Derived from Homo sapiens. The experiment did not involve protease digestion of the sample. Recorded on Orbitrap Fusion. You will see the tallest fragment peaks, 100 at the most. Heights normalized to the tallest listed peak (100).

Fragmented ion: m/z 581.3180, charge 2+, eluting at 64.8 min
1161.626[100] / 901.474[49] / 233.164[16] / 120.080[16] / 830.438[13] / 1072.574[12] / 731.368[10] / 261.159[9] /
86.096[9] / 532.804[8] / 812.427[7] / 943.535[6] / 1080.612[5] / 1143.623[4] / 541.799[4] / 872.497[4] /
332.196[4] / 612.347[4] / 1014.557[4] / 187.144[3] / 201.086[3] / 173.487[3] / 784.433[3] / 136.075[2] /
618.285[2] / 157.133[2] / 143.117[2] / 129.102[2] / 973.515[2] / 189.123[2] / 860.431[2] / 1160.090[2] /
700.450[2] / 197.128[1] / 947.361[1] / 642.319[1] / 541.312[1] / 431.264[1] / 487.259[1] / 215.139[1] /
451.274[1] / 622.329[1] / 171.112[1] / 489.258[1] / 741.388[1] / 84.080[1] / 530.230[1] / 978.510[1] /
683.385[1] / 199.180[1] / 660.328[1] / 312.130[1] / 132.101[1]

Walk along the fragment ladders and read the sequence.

The neutral mass of the precursor (m/z 581.3180, 2+) is 1160.621 Da.

y-ion ladder, read starting at the C-terminus, from H2O plus a proton (19.018):
y? 618.285: +599.267 = an open gap
y? 731.368: +113.083 = L/I
y? 830.438: +99.070 = V
y? 901.474: +71.036 = A
y? 1014.557: +113.083 = L/I
From the final y ion to the full peptide (MH+): 147.07 = F

b fragments, read from the N-terminus, starting with one proton (1.007):
b2 261.159: +260.152 = possibly F + L/I
b3 332.196: +71.037 = A
b4 431.264: +99.068 = V
b6 700.450: +269.186 = possibly L/I + R
b8 872.497: +172.047 = possibly D + G
b9 943.535: +71.038 = A
b10 1072.574: +129.039 = E
From the last b ion to the whole peptide (MH+ - H2O): 71.04 = A

From b 700.450, y 618.285 and the neutral mass: 156.10 = R

Combined: FLAVLR<172.047>AEA. These steps give only the mass of each gap. I and L are not distinguished.

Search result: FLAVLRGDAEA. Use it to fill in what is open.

GD accounts for the 172.047 gap (calc. 172.048).
Peptide mass: 1160.619 Da (calculated).

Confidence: 99%
Fragment annotation: 618.285 y6, 731.368 y7, 830.438 y8, 901.474 y9, 1014.557 y10, 261.159 b2, 332.196 b3, 431.264 b4, 700.450 b6, 872.497 b8, 943.535 b9, 1072.574 b10, 201.086 y2-H2O, 812.427 y8-H2O, 233.164 a2, 1161.626 p, 143.117 int AV-CO, 171.112 int AV, 86.096 Imm-L/I, 120.080 Imm-F